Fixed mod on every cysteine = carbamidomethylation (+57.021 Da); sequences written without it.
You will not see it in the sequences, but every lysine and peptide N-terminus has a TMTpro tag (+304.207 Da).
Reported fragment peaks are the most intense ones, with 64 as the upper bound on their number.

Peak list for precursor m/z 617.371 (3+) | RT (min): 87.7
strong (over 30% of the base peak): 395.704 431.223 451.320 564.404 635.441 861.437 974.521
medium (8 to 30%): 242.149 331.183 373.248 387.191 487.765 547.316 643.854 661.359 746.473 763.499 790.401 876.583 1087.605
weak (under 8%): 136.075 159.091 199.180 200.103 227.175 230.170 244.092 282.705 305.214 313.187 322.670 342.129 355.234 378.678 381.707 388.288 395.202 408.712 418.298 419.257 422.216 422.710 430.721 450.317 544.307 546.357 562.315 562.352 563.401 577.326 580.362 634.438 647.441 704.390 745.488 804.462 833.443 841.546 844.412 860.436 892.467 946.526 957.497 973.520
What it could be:
1) NQNEALLQAIK [0.99]
Modifications: only the fixed ones
Backbone bonds with an ion: 10 of 10
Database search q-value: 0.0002
Protein: Tetratricopeptide repeat protein 4 (TTC4, O95801)
Residues: 217-227
Protein's organism: Homo sapiens
Measured neutral mass: 1849.091 Da
Fragment matches:
861.44,b5
451.32,y1
564.40,y2
974.52,b6
635.44,y3
763.50,y4
790.40,b4
1087.61,b7
547.32,b2
746.47,y4-17
242.15,LQ internal
876.58,y5
661.36,b3
419.26,b1
305.21,tag ion
313.19,LQA internal
745.49,y4-18
946.53,a6
244.09,NE internal
833.44,a5
844.41,b5-17
200.10,QA internal
957.50,b6-17
227.18,LL internal
199.18,LL-28 internal
355.23,LLQ internal
282.71,y2^2+

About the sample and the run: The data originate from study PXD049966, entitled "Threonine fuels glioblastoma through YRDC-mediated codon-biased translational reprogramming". Sample species: Homo sapiens. Recorded for this sample: strain: GSC456; material: glioblastoma stem cells; health: glioblastoma; fraction: 04. Digestion enzyme: trypsin. Note that the data were acquired on Orbitrap Fusion Lumos with HCD fragmentation.